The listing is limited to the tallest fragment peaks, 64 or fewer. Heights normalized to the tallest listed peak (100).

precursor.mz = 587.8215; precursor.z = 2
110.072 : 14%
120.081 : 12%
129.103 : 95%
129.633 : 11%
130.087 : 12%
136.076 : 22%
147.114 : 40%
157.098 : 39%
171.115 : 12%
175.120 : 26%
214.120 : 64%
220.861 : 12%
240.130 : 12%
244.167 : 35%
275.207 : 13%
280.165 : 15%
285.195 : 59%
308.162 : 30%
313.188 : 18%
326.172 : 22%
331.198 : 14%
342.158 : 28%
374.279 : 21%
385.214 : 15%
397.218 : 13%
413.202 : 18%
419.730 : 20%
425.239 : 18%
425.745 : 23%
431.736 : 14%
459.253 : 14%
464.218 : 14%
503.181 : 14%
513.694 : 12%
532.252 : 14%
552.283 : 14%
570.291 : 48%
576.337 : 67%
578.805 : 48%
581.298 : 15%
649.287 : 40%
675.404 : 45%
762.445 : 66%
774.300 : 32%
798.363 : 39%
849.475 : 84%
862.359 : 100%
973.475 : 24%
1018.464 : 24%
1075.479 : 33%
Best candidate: (pyro)-QTISSVSDVKK
Probability: 99%
Other possibilities: none
PTMs: cyclisation to pyroglutamate on the N-terminus | Backbone bonds with an ion: 7 of 10 | From protein: Uncharacterized protein (C3Y92_13295, A0A4P6HS32) | Location: 3-13
Marked peaks:
110.072 : 14% "n/a"
120.081 : 12% "n/a"
129.103 : 95% "y1-H2O"
129.633 : 11% "n/a"
130.087 : 12% "y1-NH3"
136.076 : 22% "n/a"
147.114 : 40% "y1"
157.098 : 39% "n/a"
171.115 : 12% "n/a"
175.120 : 26% "n/a"
214.120 : 64% "n/a"
220.861 : 12% "n/a"
240.130 : 12% "n/a"
244.167 : 35% "n/a"
275.207 : 13% "y2"
280.165 : 15% "n/a"
285.195 : 59% "n/a"
308.162 : 30% "b3-H2O"
313.188 : 18% "n/a"
326.172 : 22% "b3"
331.198 : 14% "n/a"
342.158 : 28% "n/a"
374.279 : 21% "y3"
385.214 : 15% "n/a"
397.218 : 13% "n/a"
413.202 : 18% "b4"
419.730 : 20% "n/a"
425.239 : 18% "y8(2+)"
425.745 : 23% "n/a"
431.736 : 14% "n/a"
459.253 : 14% "n/a"
464.218 : 14% "n/a"
503.181 : 14% "n/a"
513.694 : 12% "n/a"
532.252 : 14% "n/a"
552.283 : 14% "n/a"
570.291 : 48% "n/a"
576.337 : 67% "y5"
578.805 : 48% "precursor-H2O(2+)"
581.298 : 15% "b6-H2O"
649.287 : 40% "n/a"
675.404 : 45% "y6"
762.445 : 66% "y7"
774.300 : 32% "n/a"
798.363 : 39% "n/a"
849.475 : 84% "y8"
862.359 : 100% "n/a"
973.475 : 24% "n/a"
1018.464 : 24% "n/a"
1075.479 : 33% "n/a"

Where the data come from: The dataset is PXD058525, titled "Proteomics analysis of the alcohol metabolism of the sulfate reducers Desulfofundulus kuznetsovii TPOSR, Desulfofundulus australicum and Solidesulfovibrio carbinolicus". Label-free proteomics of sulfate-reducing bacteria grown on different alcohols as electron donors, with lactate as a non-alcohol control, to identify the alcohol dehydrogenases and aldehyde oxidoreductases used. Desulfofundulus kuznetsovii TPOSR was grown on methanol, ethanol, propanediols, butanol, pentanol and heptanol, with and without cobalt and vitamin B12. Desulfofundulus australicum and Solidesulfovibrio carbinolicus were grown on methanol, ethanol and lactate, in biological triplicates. Sample conditions: material: cells; genotype: wild type; treatment: electron donor: methanol; dose: 20 mM; medium: sulfate basal medium with cobalt and vitamin B12; time: mid-exponential phase. Digestion protease: trypsin. How were the spectra acquired? On Orbitrap Exploris 480, using HCD.